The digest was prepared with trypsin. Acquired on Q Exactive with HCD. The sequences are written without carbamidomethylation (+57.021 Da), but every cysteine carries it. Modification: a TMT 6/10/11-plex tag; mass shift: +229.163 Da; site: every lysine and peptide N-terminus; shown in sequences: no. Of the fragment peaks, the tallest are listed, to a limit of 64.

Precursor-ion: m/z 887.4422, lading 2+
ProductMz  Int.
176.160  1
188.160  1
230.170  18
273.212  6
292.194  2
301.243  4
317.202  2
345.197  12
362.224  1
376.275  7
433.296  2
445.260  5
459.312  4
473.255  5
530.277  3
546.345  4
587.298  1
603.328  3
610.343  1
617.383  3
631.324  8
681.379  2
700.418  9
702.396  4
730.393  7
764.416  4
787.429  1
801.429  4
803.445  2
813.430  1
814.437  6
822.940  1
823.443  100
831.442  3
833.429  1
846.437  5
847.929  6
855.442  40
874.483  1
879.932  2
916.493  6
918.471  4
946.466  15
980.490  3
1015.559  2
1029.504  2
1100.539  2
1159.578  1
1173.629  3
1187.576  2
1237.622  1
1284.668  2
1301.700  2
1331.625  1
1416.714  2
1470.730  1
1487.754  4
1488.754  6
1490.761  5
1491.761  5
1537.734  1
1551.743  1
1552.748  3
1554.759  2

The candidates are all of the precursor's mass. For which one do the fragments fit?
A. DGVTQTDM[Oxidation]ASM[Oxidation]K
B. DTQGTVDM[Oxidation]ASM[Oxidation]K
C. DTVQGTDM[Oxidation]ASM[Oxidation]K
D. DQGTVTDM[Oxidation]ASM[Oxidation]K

Candidate D, DQGTVTDM[Oxidation]ASM[Oxidation]K.

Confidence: 99%
Fragment annotation: intact tag (230.170), a(1)+ (317.202), b(1)+ (345.197), y(1)+ (376.275), a(2)+ (445.260), y(2)-CH4SO+ (459.312), b(2)+ (473.255), b(3)+ (530.277), y(3)-CH4SO+ (546.345), a(4)+ (603.328), y(3)+ (610.343), y(4)-CH4SO+ (617.383), b(4)+ (631.324), y(4)+ (681.379), a(5)+ (702.396), b(5)+ (730.393), y(5)-CH4SO+ (764.416), a(6)+ (803.445), b(6)-H2O+ (813.430), b(6)+ (831.442), precursor-CH4SO++ (855.442), a(7)+ (918.471), b(7)+ (946.466), y(7)-CH4SO+ (980.490), b(8)-CH4SO+ (1029.504), b(9)-CH4SO+ (1100.539), b(10)-CH4SO+ (1187.576), y(10)-CH4SO+ (1237.622)